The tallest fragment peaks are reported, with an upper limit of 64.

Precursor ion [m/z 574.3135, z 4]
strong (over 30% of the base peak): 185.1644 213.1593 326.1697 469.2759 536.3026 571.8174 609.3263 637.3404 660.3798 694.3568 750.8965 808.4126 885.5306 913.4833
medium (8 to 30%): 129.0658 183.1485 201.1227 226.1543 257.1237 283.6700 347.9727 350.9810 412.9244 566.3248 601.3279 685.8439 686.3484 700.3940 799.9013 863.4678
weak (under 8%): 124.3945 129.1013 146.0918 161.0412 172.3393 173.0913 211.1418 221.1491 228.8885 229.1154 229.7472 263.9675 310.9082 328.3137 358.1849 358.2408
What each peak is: 129.0658 = AG internal, 129.1013 = y1-H2O+, 183.1485 = PL-CO internal, 185.1644 = a2+, 201.1227 = LD-CO internal, 211.1418 = PL internal, 213.1593 = b2+, 226.1543 = y2-H2O+, 229.1154 = LD internal, 257.1237 = AGQ internal, 326.1697 = PLD internal, 469.2759 = b5+, 536.3026 = y9++, 566.3248 = b6+, 571.8174 = y10++, 609.3263 = y16+++, 637.3404 = y11++, 660.3798 = y5+, 685.8439 = y12-NH3++, 686.3484 = y12-NH3++ isotope, 694.3568 = y12++, 750.8965 = y13++, 799.9013 = y14-NH3++, 808.4126 = y14++, 885.5306 = y7+, 913.4833 = y16++
ID: VIAGQPLDINMAGEPKPYRPK [99%]
Modifications: none
Elemental formula: C103H168N28O29S
Monoisotopic mass: 2293.2253 Da
Error: -0.2 ppm
Share of listed intensity explained: 85%
Source protein: RNA-binding Raly-like protein (RALYL, Q86SE5)
Location: 79-99
Taxon: Homo sapiens
Observed mass: 2293.225 Da
Order not fixed by the main ion series: V1-I2, A3-Q5, G13-E14, P15-K16, P17-K21

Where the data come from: The origin of the sample is Homo sapiens. Digestion was done with trypsin. MS/MS fragmentation: HCD.